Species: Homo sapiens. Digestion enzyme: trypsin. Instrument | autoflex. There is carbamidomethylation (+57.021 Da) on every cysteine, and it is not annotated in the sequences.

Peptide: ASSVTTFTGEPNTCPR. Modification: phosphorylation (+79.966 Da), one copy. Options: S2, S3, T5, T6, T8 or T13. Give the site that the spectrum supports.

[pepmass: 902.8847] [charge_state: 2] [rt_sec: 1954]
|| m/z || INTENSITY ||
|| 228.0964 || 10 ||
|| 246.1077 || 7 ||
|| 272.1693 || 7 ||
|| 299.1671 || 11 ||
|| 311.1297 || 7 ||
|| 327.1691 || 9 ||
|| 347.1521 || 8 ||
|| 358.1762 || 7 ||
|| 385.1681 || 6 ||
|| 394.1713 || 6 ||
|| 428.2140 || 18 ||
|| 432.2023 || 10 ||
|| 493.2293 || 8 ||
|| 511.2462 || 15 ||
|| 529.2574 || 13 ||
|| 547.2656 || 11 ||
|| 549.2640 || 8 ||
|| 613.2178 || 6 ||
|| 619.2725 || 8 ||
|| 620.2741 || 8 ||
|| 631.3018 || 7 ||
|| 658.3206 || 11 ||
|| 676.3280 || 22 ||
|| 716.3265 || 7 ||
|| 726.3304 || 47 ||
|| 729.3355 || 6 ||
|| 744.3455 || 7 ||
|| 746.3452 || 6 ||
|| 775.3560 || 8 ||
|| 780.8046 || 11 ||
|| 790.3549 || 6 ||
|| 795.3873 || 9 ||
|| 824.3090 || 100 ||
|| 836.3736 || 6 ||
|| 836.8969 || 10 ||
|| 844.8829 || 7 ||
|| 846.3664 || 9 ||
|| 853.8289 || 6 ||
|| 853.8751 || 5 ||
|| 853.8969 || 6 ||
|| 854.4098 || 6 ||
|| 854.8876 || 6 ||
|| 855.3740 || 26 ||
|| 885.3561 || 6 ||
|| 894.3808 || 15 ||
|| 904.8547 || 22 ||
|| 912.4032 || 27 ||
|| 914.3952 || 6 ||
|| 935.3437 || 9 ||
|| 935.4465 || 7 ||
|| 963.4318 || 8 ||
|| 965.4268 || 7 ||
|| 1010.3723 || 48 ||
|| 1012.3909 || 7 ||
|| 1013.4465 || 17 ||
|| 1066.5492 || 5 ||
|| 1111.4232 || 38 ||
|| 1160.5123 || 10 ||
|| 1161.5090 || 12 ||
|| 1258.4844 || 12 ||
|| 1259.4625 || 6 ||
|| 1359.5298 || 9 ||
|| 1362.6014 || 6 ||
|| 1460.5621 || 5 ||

For b8 at 795.3873, y6 at 824.3090 and y8 at 1010.3723, T13 gives a match and placement on T8 gives none. When tested against y6 at 824.3090, y8 at 1010.3723 and y9 at 1111.4232, the placement at T13 holds and the placement at T6 does not. Compatible with y6 at 824.3090, y8 at 1010.3723 and y9 at 1111.4232: T13. Not compatible: T5. The modification is on T13: ASSVTTFTGEPNT[Phospho]CPR.

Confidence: 0.99
Assignments: 228.0964 b3-H2O, 246.1077 b3, 272.1693 y2, 327.1691 b4-H2O, 385.1681 int(TGEP), 428.2140 b5-H2O, 432.2023 y3, 529.2574 b6-H2O, 547.2656 b6, 613.2178 y4, 676.3280 b7-H2O, 726.3304 y6-H3PO4, 795.3873 b8, 824.3090 y6, 853.8969 precursor-H3PO4++, 855.3740 y7-H3PO4, 894.3808 precursor-NH3++, 912.4032 y8-H3PO4, 935.3437 y7-H2O, 963.4318 b10-H2O, 1010.3723 y8, 1013.4465 y9-H3PO4, 1111.4232 y9, 1160.5123 y10-H3PO4, 1161.5090 y10-H3PO4 isotope, 1258.4844 y10, 1359.5298 y11, 1362.6014 y12-H3PO4, 1460.5621 y12